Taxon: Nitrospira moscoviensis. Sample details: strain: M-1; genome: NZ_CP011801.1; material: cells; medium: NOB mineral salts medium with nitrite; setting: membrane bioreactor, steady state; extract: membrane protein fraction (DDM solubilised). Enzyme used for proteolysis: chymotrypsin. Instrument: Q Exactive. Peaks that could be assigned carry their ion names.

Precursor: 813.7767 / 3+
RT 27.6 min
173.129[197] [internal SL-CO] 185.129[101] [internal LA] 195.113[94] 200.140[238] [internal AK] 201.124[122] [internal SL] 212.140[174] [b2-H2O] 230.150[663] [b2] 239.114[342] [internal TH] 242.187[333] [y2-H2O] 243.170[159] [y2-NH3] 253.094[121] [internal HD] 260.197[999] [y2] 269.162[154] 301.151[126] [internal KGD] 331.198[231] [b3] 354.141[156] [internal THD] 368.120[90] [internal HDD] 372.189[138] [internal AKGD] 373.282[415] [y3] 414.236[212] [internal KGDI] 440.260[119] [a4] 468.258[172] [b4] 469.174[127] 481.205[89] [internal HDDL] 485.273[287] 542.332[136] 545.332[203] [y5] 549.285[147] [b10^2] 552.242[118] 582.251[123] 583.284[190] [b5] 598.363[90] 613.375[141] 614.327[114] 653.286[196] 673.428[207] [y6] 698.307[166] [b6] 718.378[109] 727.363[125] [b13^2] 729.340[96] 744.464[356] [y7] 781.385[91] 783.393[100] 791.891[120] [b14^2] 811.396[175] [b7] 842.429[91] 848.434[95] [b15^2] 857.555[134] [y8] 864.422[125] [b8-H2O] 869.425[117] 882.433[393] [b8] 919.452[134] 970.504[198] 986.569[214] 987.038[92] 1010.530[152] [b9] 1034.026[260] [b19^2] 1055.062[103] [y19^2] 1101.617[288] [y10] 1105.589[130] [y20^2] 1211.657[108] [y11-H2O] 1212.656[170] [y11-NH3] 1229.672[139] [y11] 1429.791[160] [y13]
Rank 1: TKTHDDLAKSLQDEIAKGDIKL
Reliability: confident, 99%
Modifications: none; Precursor mass error: +2.7 ppm; Share of listed intensity explained: 76%; Protein's organism: Nitrospira moscoviensis; Order not shown by the fragments: T1-K2, G18-D19, K21-L22